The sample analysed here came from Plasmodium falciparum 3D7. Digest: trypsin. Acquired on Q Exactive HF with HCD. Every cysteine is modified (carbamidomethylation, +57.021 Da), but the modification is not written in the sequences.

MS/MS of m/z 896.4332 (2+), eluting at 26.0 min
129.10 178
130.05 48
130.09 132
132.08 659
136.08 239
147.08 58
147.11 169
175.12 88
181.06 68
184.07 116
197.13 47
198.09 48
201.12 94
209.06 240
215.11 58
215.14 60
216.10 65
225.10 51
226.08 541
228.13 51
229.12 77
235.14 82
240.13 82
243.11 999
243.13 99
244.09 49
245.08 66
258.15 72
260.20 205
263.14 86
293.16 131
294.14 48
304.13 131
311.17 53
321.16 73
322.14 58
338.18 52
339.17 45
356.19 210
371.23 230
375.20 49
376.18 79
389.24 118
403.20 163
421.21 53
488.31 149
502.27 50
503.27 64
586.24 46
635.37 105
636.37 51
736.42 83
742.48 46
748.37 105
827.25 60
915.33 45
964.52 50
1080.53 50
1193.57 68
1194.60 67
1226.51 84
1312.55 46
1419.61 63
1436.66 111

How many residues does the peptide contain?
Residues: 15.

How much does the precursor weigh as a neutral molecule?
1790.852 Da, where the mass equals 2 times (m/z − 1.00728).

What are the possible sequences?
NQINENDNNTFVELK, 0.99

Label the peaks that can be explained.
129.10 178 y1-H2O
130.05 48 ?
130.09 132 y1-NH3
132.08 659 ?
136.08 239 ?
147.08 58 ?
147.11 169 y1
175.12 88 ?
181.06 68 ?
184.07 116 ?
197.13 47 ?
198.09 48 int NT-H2O
201.12 94 int VE-CO
209.06 240 ?
215.11 58 a2
215.14 60 int EL-CO
216.10 65 int NT
225.10 51 b2-H2O
226.08 541 b2-NH3
228.13 51 int IN
229.12 77 int VE
235.14 82 ?
240.13 82 ?
243.11 999 b2
243.13 99 int EL
244.09 49 ?
245.08 66 ?
258.15 72 ?
260.20 205 y2
263.14 86 ?
293.16 131 ?
294.14 48 ?
304.13 131 ?
311.17 53 ?
321.16 73 ?
322.14 58 ?
338.18 52 b3-H2O
339.17 45 b3-NH3
356.19 210 b3
371.23 230 y3-H2O
375.20 49 ?
376.18 79 int FVE
389.24 118 y3
403.20 163 ?
421.21 53 ?
488.31 149 y4
502.27 50 ?
503.27 64 ?
586.24 46 ?
635.37 105 y5
636.37 51 ?
736.42 83 y6
742.48 46 ?
748.37 105 ?
827.25 60 ?
915.33 45 ?
964.52 50 y8
1080.53 50 ?
1193.57 68 y10
1194.60 67 ?
1226.51 84 ?
1312.55 46 ?
1419.61 63 ?
1436.66 111 y12

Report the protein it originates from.
pyruvate kinase (PF3D7_1037100, Q8IJ37), residues 175 to 189.

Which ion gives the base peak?
At m/z 243.11: b2, corresponding to the first 2 residues (NQ), charge 1+.